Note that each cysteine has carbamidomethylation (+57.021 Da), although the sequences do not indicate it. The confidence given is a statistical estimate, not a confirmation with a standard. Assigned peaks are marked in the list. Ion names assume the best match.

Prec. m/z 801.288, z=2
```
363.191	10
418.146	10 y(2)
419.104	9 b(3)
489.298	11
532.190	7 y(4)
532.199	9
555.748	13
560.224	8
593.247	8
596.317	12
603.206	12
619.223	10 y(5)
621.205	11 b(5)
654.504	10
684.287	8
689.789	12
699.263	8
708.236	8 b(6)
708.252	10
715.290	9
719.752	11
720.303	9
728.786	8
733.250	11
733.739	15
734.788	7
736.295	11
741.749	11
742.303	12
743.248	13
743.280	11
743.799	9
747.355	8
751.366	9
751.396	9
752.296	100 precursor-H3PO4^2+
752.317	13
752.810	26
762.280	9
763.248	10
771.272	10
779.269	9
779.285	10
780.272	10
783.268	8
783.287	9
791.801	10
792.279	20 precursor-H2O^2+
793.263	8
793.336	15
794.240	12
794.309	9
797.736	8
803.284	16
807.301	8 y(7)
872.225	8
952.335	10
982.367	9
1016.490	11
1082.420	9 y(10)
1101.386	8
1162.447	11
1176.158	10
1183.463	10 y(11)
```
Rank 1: HNS[Phospho]TTSSTSSGGY[Phospho]R - probable, 95%
Modifications: phosphorylation on S3 and phosphorylation on Y13 | Monoisotopic mass: 1600.5556 Da | Intensity explained: 27% | Bonds covered: 8 of 13 | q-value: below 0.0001 | From protein: Abl interactor 1 (ABI1, Q8IZP0)

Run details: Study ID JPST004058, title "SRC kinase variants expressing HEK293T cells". Sample: Homo sapiens. The sample: strain: HEK293T; material: cell lysate; extract: TiO2 phosphopeptide enrichment. Digest: trypsin.